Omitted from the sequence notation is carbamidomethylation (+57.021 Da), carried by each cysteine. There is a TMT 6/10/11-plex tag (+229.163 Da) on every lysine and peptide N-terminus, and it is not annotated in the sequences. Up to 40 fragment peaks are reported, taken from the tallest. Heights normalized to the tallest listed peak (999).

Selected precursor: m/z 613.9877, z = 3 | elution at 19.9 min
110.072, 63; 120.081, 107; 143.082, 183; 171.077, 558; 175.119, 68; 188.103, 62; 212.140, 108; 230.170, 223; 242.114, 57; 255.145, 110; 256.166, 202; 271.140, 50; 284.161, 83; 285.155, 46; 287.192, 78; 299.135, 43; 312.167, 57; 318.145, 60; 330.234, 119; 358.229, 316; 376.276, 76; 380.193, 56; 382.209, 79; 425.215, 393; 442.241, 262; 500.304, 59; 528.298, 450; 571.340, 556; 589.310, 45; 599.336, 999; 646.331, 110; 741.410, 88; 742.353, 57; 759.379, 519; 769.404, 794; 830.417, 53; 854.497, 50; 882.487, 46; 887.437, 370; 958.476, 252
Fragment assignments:
ion	m/z
y1	175.119
y4	442.241
y5	589.310
y6	646.331
y7	759.379
y7++	380.193
y8	830.417
y9	887.437
y10	958.476
b1	287.192
b2	358.229
b4	528.298
b5	599.336
b7	769.404
b8	882.487
y2-NH3	255.145
y3-NH3	312.167
y4-NH3	425.215
y7-NH3	742.353
a2	330.234
a4	500.304
a5	571.340
a7	741.410
a8	854.497
int P[Oxidation]G-CO	143.082
int P[Oxidation]G	171.077
int AP[Oxidation]G	242.114
int P[Oxidation]GI	284.161
int GAP[Oxidation]G	299.135
int P[Oxidation]GF	318.145
imm(F)	120.081
tag ion	230.170
Leading candidate: GAP[Oxidation]GAP[Oxidation]GIAGAP[Oxidation]GFP[Oxidation]GPR (medium, 70%)
Precursor neutral mass: 1838.941 Da

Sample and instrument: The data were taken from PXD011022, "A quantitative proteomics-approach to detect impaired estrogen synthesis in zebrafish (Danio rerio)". The sample was sourced from Danio rerio. The sample: material: testis; time: 21 days exposure. Proteins were digested with trypsin. Spectra were acquired on Q Exactive.